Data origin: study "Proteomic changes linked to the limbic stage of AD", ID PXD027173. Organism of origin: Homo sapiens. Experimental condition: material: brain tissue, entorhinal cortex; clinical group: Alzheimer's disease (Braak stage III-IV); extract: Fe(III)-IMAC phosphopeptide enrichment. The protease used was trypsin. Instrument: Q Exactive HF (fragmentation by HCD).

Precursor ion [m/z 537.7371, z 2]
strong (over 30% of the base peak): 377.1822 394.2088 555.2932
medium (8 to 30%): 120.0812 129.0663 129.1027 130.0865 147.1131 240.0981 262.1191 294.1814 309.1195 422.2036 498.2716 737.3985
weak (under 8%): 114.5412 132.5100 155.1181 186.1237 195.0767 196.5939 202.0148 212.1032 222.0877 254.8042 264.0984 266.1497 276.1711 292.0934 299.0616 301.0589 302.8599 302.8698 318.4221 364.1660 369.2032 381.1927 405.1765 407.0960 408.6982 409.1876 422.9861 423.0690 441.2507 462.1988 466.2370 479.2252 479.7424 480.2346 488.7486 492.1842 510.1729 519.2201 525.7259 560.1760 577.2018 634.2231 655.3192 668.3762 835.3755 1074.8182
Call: [Gln->pyro-Glu]-QQS[Phospho]LGGFFK
Conf.: almost certain, 99%
Alternatives: none in contention
Formula: C47H68N11O16P; Mass error: +1.2 ppm; Backbone bonds with an ion: 7 of 8; From protein: Breast carcinoma-amplified sequence 1 (BCAS1, O75363); Protein positions: 550-558; Protein's organism: Homo sapiens; Residues the ladder does not order: Q1-Q2
Matched peaks: 147.11 y1, 294.18 y2, 441.25 y3, 498.27 y4, 555.29 y5, 668.38 y6, 835.38 y7, 240.10 b2, 407.10 b3, 577.20 b5, 634.22 b6, 129.10 y1-H2O, 130.09 y1-NH3, 276.17 y2-H2O, 737.40 y7-H3PO4, 369.20 y7-H3PO4++, 409.19 y7-H2O++, 222.09 b2-H2O, 309.12 b3-H3PO4, 422.20 b4-H3PO4, 479.23 b5-H3PO4, 560.18 b5-NH3, 212.10 a2, 488.75 parent-H3PO4++, 262.12 internal-GGF, 120.08 imm. F